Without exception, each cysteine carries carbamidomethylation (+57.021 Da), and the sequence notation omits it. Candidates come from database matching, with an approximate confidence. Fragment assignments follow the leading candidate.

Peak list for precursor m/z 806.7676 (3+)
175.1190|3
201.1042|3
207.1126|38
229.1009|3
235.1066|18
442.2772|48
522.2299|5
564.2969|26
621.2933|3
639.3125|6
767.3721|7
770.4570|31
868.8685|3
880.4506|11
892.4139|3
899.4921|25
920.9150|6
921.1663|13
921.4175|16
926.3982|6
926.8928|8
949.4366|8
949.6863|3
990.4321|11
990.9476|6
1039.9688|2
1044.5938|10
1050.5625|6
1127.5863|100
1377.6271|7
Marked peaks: 1127.5863 -> y11, 442.2772 -> y4, 770.4570 -> y8, 564.2969 -> y11++, 899.4921 -> y9, 880.4506 -> b8, 767.3721 -> b7, 1050.5625 -> b10, 639.3125 -> b6, 522.2299 -> b5-H2O, 621.2933 -> b6-H2O, 175.1190 -> y1, 201.1042 -> internal PM-CO, 229.1009 -> internal PM
Match: EQNPAVQIIGLQPMEGSAIPGIR (confidence 90%)
Monoisotopic mass: 2417.2737 Da
Explained intensity: 64%
Neutral mass: 2417.281 Da
Order not fixed by the main ion series: E1-V6, I9-G10, L11-Q12, P13-M14, G16-I19, P20-I22

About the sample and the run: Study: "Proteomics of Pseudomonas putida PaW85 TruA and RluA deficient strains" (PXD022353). The analysed material came from Pseudomonas putida KT2440. Conditions of this sample: strain: PaW85 (KT2440 isogenic); material: whole cells; genotype: rluA deletion; medium: M9 glucose + casamino acids; time: mid-log phase. The digestion used trypsin. Instrument | LTQ Orbitrap XL.